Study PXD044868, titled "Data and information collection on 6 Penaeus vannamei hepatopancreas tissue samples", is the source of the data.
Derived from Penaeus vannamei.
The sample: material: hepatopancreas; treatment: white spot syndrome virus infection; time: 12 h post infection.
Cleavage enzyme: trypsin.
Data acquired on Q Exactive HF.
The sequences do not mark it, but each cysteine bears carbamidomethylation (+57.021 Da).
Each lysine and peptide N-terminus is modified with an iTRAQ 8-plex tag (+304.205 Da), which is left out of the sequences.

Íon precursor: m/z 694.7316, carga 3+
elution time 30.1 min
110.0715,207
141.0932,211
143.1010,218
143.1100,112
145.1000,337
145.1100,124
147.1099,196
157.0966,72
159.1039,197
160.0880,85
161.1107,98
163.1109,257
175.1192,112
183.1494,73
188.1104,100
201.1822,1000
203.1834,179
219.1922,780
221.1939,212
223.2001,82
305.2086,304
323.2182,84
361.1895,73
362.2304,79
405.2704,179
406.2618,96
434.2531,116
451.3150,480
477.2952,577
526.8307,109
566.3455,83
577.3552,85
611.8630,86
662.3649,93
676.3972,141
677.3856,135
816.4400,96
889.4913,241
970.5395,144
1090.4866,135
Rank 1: TKDVTSFEDK
Probability: 0.99
Precursor error: -2.1 ppm
Share of listed intensity explained: 20%
Bonds covered: 6 of 9
Measured neutral mass: 2081.173 Da
Explained peaks: b1 406.2618, y1 451.3150, b3^2 477.2952, b4^2 526.8307, y2 566.3455, b5^2 577.3552, b6-H2O^2 611.8630, b9^2 816.4400